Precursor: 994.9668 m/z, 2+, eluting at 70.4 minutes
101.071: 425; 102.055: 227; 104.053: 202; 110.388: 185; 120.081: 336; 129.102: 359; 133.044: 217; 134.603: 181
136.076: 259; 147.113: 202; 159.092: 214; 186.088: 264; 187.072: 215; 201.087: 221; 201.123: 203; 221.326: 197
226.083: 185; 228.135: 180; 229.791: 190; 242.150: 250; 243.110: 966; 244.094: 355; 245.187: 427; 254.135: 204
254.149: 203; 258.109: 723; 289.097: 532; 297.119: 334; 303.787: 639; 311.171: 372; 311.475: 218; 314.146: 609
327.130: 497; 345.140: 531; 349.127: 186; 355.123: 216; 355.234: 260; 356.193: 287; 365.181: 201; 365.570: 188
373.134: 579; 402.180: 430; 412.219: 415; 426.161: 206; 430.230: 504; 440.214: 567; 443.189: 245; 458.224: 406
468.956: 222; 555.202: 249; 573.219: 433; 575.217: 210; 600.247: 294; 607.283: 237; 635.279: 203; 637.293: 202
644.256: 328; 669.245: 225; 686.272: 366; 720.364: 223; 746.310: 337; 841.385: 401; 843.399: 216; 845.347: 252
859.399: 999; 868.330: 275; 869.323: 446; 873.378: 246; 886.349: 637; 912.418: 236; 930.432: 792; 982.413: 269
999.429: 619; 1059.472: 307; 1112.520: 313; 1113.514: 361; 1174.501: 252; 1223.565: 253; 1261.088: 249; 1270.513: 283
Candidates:
  AGESIC[Carbamidomethyl]QLAEDQEANQIL, probability 99%
Modifications: carbamidomethylation on C6
Matched intensity: 42%
Bond coverage: 9 of 17
From protein: Universal stress protein A-like protein (LOC116304095, A0A6P8ITR2)
Protein positions: 100-117
Observed mass: 1987.919 Da
What each peak is:
245.187  y_2
258.109  b_3
345.140  b_4
458.224  b_5
746.310  b_7
859.399  b_8
930.432  b_9
1059.472  b_10
1174.501  b_11
355.234  y_3-H2O
1112.520  y_10-H2O
1113.514  y_10-NH3
327.130  b_4-H2O
440.214  b_5-H2O
600.247  b_6-H2O
841.385  b_8-H2O
912.418  b_9-H2O
101.071  a_2
430.230  a_5
314.146  internal-ANQ
355.123  internal-EDQ-H2O
356.193  internal-NQI
373.134  internal-EDQ
402.180  internal-IC[Carbamidomethyl]Q
443.189  internal-QEAN
102.055  E immonium
133.044  C(cam) immonium

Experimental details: organism=Actinia fragacea. Conditions of this sample: extract: SDT buffer protein extract, trypsin digest. Enzymatic digestion was performed using trypsin. Instrument and fragmentation method: Q Exactive HF, HCD.